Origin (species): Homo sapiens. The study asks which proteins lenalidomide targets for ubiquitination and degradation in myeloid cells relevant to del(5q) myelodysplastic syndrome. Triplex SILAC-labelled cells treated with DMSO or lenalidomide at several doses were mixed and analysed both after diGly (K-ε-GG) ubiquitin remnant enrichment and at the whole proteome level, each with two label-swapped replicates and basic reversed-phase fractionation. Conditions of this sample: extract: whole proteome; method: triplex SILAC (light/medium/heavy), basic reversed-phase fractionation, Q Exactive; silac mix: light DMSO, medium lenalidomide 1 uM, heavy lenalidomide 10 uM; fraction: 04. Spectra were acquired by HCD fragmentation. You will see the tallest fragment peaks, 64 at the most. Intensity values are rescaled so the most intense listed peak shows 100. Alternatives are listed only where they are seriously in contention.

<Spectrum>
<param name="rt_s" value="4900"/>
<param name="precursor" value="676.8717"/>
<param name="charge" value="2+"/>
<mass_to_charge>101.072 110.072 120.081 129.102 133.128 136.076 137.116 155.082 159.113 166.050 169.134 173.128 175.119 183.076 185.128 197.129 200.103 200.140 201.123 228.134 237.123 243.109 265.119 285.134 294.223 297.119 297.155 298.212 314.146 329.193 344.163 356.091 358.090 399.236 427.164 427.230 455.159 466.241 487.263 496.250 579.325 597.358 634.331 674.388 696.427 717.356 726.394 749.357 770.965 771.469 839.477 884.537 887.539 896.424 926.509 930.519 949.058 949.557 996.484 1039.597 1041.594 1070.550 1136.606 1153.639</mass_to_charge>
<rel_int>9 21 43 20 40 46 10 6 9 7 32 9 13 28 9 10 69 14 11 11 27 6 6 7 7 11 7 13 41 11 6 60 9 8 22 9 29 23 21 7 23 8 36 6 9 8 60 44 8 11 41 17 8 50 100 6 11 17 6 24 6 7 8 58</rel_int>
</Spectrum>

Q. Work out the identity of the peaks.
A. y1 +R = 175.12 | y4 +GSF = 466.24 | y5 +L = 579.33 | y6 +F = 726.39 | y7 +I = 839.48 | y8 +S = 926.51 | y9 +L = 1039.60 | y10 +N = 1153.64 | b2 +AQ = 200.10 | b3 +N = 314.15 | b4 +L = 427.23 | y10-NH3 = 1136.61 | b2-NH3 = 183.08 | b3-NH3 = 297.12 | b5-H2O = 496.25 | a4 = 399.24 | int LS-CO = 173.13 | int NL-CO = 200.14 | int LS = 201.12 | int NL = 228.13 | int QN = 243.11 | immonium Q = 101.07 | immonium F = 120.08

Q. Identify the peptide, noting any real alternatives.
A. AQNLSIFLGSFR
Chance of being right: 0.99
Close rivals: -

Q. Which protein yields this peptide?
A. Protein diaphanous homolog 1 (DIAPH1, O60610), residues 857 to 868.

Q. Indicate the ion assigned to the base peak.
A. The ion at m/z 926.509 is y8, corresponding to the last 8 residues (SIFLGSFR), charge 1+.

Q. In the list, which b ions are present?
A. b2, b3 and b4.